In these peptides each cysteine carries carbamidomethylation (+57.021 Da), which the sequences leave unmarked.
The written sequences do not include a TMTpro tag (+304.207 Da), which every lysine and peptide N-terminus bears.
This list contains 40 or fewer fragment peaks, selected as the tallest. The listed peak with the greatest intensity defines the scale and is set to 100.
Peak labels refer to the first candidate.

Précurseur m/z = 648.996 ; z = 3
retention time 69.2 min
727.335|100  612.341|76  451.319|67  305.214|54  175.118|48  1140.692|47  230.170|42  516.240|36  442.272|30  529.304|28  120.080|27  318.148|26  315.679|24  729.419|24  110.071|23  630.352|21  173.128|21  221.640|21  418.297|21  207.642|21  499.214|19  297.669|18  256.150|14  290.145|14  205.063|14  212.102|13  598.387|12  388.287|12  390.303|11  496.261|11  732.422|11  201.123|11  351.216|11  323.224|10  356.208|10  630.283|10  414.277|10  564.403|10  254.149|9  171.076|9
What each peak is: H immonium at 110.071; F immonium at 120.080; TV-CO internal at 173.128; y1 at 175.118; TV internal at 201.123; PN internal at 212.102; b1++ at 221.640; b2-H2O++ at 256.150; y2 at 290.145; whole tag at 305.214; b3++ at 315.679; b4-H2O++ at 356.208; a1 at 414.277; b1 at 442.272; b6++ at 496.261; y4-NH3 at 499.214; y4 at 516.240; b2 at 529.304; b3-H2O at 612.341; y5 at 630.283; b3 at 630.352; y6 at 727.335; b4 at 729.419
Peptide call: HSTVFDNLPNPEDR
Estimated probability: 99%
Competing matches: none close
Formula: C78[13C]7H130N22[15N]2O28
Monoisotopic mass: 1943.9662 Da
Backbone bonds with an ion: 10 of 13
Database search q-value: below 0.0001
Taxon: Bos taurus
Precursor neutral mass: 1943.966 Da

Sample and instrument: This one is from Mus musculus. The study asks whether the phosphatases Phlpp1 and Phlpp2 regulate endochondral ossification and how their loss changes chondrocyte signaling. Chondrocytes from wild type, Phlpp1-/-, Phlpp2-/- and Phlpp1/2 double knockout mice were profiled by TMTpro-multiplexed total and phospho-proteomics, alongside transcriptomics. Cell lysis in SDS/TEAB, S-trap trypsin digestion, TMTpro labelling, basic pH fractionation into 12 concatenated fractions; part analysed as total proteome, rest Fe-NTA phosphopeptide enriched; nanoLC C18 120 min gradient, Orbitrap Eclipse DDA. enzyme=trypsin.